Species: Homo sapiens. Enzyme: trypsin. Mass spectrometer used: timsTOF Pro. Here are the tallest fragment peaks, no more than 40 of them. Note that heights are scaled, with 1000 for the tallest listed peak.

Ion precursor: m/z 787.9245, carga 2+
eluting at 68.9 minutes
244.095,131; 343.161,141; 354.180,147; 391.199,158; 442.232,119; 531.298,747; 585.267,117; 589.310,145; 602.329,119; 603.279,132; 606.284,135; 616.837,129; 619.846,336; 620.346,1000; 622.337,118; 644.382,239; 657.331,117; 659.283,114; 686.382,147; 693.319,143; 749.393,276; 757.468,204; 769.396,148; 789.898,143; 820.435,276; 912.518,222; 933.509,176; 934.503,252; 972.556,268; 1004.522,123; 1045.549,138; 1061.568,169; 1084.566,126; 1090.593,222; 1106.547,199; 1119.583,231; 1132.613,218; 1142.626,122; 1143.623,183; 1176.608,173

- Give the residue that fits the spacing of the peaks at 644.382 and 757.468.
  The peaks are 113.086 apart, matching leucine or isoleucine (L/I) with residue mass 113.084.

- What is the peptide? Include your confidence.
  #1 ENVIM[+15.9949]SQILPC[+71.0371]IK [99%]

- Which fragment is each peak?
  b2 (244.095), b3 (343.161), y4 (531.298), b5-H2O (585.267), b5 (603.279), y10++ (616.837), y5 (644.382), y6 (757.468), y8 (972.556), y9 (1119.583)

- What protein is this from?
  Serine/threonine-protein phosphatase 2A 65 kDa regulatory subunit A alpha isoform (PPP2R1A, P30153), residues 319 to 331.